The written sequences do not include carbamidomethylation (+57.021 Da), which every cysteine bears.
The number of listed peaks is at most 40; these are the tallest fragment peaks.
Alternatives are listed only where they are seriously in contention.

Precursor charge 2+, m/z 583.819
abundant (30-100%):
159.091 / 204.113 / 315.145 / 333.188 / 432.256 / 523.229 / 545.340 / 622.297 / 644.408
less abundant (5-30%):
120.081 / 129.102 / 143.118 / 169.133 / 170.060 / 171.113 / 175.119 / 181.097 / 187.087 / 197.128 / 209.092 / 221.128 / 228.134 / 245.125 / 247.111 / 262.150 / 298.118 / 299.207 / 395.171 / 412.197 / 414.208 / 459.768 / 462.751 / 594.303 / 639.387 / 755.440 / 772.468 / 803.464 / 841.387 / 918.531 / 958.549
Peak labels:
175.12	y1
262.15	y2
333.19	y3
432.26	y4
545.34	y5
644.41	y6
772.47	y7
958.55	y8
209.09	b2
395.17	b3
523.23	b4
622.30	b5
245.13	y2-NH3
755.44	y7-NH3
181.10	a2
594.30	a5
143.12	internal VA-CO
171.11	internal VA
228.13	internal QV
315.15	internal WQ
412.20	internal PWQ
159.09	Imm-W
Best candidate: (-17.03)-QPWQVLVASR
Confidence in the match: 0.99
Modifications: cyclisation to pyroglutamate on the N-terminus | Calculated mass: 1165.6244 Da | Share of listed intensity explained: 71% | Backbone bonds with an ion: 8 of 9 | From protein: Prostate-specific antigen (KLK3, P07288) | Location: 36-45 | Species: Homo sapiens | Order not shown by the fragments: Q1-P2

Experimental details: In terms of species, the sample is from Homo sapiens. Experimental condition: material: prostate tissue, formalin-fixed paraffin-embedded; method: Super-SILAC spike-in standard, SAX fractionation, Q Exactive; extract: whole cell protein extract, FASP digest. Fragmentation technique: HCD.